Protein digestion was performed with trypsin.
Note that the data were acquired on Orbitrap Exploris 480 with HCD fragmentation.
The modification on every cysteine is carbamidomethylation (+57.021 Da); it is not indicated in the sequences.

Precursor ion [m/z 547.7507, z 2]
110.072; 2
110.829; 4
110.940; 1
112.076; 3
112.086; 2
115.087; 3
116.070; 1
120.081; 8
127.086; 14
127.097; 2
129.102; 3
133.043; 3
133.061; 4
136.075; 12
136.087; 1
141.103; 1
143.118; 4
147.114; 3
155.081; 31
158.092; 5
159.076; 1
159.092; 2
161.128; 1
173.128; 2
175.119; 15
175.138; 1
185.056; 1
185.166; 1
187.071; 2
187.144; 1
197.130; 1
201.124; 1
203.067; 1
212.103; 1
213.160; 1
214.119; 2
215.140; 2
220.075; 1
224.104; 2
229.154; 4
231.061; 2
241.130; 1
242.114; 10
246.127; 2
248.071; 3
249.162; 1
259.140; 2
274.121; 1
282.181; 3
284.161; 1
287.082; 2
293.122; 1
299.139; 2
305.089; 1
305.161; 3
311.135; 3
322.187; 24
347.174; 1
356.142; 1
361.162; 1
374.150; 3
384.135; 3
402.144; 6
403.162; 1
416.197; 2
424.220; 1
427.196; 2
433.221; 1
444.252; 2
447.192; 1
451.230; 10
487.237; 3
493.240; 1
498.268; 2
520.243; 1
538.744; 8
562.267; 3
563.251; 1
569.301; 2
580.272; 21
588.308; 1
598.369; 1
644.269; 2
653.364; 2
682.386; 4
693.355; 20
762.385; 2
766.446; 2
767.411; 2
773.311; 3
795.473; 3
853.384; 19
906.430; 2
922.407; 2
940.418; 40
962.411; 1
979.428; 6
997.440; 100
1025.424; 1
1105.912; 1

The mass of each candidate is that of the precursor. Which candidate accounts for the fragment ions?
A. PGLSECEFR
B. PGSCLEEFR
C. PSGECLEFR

B - PGSCLEEFR.

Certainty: very high, 99%
Ions assigned:
imm(R-NH3)	112.086
imm(F)	120.081
a2	127.086
imm(C(cam))	133.043
b2	155.081
y1-NH3	158.092
y1	175.119
a3	214.119
int(SC-CO)	220.075
b3-H2O	224.104
b3	242.114
int(CL-CO)	246.127
int(SC)	248.071
int(CL)	274.121
int(GSC-H2O)	287.082
int(GSC)	305.089
y2-NH3	305.161
y2	322.187
a4	374.150
b4-H2O	384.135
b4	402.144
int(CLE)	403.162
y6 2+	427.196
y3-H2O	433.221
y3	451.230
parent-H2O 2+	538.744
y4-H2O	562.267
y4	580.272
b6	644.269
y5	693.355
b7	773.311
y6	853.384
y7-H2O	922.407
y7	940.418
y8-H2O	979.428
y8	997.440